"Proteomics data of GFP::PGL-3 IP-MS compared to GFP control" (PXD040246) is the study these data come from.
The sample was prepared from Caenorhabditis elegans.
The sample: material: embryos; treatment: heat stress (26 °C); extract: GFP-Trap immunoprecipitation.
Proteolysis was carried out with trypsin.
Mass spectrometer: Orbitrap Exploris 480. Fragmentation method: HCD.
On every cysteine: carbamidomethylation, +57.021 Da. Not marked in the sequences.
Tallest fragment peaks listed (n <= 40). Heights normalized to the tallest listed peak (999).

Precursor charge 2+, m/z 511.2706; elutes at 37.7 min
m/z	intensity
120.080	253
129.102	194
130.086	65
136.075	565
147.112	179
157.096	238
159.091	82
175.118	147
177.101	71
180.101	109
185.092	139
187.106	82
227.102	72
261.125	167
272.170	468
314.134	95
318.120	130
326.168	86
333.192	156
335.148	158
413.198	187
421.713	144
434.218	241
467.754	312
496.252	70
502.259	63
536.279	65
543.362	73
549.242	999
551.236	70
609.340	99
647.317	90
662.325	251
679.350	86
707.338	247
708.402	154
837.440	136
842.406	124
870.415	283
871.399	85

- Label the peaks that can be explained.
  {"147.11": "y1", "333.19": "y2", "496.25": "y3", "609.34": "y4", "708.40": "y5", "837.44": "y6", "467.75": "y7++", "185.09": "b2", "314.13": "b3", "413.20": "b4", "129.10": "y1-H2O", "130.09": "y1-NH3", "157.10": "a2", "502.26": "parent-H2O++", "326.17": "PEV internal", "136.08": "Y immonium", "159.09": "W immonium"}

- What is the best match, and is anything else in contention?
  SPEVIYWK (confidence 99%)

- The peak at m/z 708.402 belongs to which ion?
  m/z 708.402 is identified as y5, representing the last 5 residues (VIYWK), charge 1+.

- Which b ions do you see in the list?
  b2, b3 and b4.

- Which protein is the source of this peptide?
  Mitogen-activated protein kinase pmk-3 (pmk-3, O44514), residues 295 to 302.